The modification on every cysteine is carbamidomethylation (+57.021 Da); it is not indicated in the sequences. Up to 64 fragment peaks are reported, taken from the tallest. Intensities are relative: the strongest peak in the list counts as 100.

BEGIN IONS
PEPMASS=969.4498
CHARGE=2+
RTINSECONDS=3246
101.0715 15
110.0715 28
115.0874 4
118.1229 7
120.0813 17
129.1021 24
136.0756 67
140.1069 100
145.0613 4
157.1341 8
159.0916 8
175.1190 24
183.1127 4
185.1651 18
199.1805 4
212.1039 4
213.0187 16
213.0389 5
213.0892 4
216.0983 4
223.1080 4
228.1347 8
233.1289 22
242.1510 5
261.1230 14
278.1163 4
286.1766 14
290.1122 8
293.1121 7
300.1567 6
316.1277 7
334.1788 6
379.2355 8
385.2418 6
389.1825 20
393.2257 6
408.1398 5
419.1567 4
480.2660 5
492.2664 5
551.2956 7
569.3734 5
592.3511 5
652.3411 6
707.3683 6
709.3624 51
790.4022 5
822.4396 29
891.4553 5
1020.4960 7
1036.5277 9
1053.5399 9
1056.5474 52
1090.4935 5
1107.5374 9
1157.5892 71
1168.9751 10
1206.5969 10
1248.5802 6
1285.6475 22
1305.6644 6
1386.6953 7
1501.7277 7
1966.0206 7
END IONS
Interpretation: GSYEDTQTSFLGTASAFR
Confidence: 0.99
Explained intensity: 47%; Bonds covered: 13 of 17; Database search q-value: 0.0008; Order not fixed by the main ion series: G1-S2, Y3-E4, S9-F10, A16-F17
Peak annotations: 101.0715 immonium Q | 120.0813 immonium F | 136.0756 immonium Y | 145.0613 b2 | 175.1190 y1 | 290.1122 b3-H2O | 293.1121 YE internal | 393.2257 y3 | 408.1398 YED internal | 419.1567 b4-H2O | 480.2660 y4 | 551.2956 y5 | 652.3411 y6 | 709.3624 y7 | 822.4396 y8 | 1056.5474 y10 | 1157.5892 y11 | 1285.6475 y12 | 1386.6953 y13 | 1501.7277 y14

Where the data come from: Peptides were produced with trypsin as the protease. Mass spectrometer used: Q Exactive HF.